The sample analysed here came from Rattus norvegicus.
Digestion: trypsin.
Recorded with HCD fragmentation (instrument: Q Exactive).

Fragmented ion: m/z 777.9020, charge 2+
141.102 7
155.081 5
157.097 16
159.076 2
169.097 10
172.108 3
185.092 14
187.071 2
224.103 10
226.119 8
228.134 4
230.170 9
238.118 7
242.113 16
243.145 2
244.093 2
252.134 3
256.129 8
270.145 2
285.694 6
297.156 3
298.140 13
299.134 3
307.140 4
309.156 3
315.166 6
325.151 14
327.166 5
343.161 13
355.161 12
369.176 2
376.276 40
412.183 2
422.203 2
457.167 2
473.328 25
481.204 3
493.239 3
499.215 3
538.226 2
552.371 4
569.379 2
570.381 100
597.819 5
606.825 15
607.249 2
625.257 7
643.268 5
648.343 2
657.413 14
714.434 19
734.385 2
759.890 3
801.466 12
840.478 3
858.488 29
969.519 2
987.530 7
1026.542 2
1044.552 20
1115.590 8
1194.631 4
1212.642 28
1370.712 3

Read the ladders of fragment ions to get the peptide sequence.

With m/z 777.9020 and charge 2+, the precursor has a neutral mass of 1553.789 Da.

From a start of water plus a proton (19.018), the y ions read from the C-terminal end:
y1 376.276: +357.258 = K(+229.16)
y2 473.328: +97.052 = P
y3 570.381: +97.053 = P
y4 657.413: +87.032 = S
y5 714.434: +57.021 = G
y6 801.466: +87.032 = S
y7 858.488: +57.022 = G
y8 987.530: +129.042 = E
y9 1044.552: +57.022 = G
y10 1115.590: +71.038 = A
y11 1212.642: +97.052 = P
y13 1370.712: +158.070 = maybe A + S, or G + T; order not shown
MH+ - last y ion: 184.08 = maybe P + S; order not shown

b series, N-terminal end first, starting from the mass of a proton (1.007):
b2 185.092: +184.085 = maybe P + S; order not shown
b3 242.113: +57.021 = G
b4 343.161: +101.048 = T

Putting the steps together: [184.085]GTPAGEGSGSPPK(+229.16). This is not a full sequence.

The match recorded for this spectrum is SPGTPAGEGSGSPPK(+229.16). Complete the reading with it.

The gap of 184.085 is SP, calculated 184.085.
Calculated mass 1553.789 Da; observed 1553.789 Da.

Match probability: 99%
Peak labels:
- int. PA-CO, 141.102
- int. PG, 155.081
- a2, 157.097
- int. GT, 159.076
- int. PA, 169.097
- b2, 185.092
- int. GE, 187.071
- b3-H2O, 224.103
- int. PAG, 226.119
- intact tag, 230.170
- int. PGT-H2O, 238.118
- b3, 242.113
- int. GEG, 244.093
- int. TPA-H2O, 252.134
- int. PGT, 256.129
- int. TPA, 270.145
- a4, 315.166
- b4-H2O, 325.151
- int. GTPA, 327.166
- b4, 343.161
- int. PAGE, 355.161
- y1, 376.276
- int. PAGEG, 412.183
- b5-H2O, 422.203
- y2, 473.328
- b6-H2O, 493.239
- int. PAGEGS, 499.215
- y3-H2O, 552.371
- y3, 570.381
- y11-H2O++, 597.819
- y11++, 606.825
- y12-H2O++, 648.343
- y4, 657.413
- y5, 714.434
- y14++, 734.385
- y6, 801.466
- y7-H2O, 840.478
- y7, 858.488
- y8-H2O, 969.519
- y8, 987.530
- y9-H2O, 1026.542
- y9, 1044.552
- y10, 1115.590
- y11-H2O, 1194.631
- y11, 1212.642
- y13, 1370.712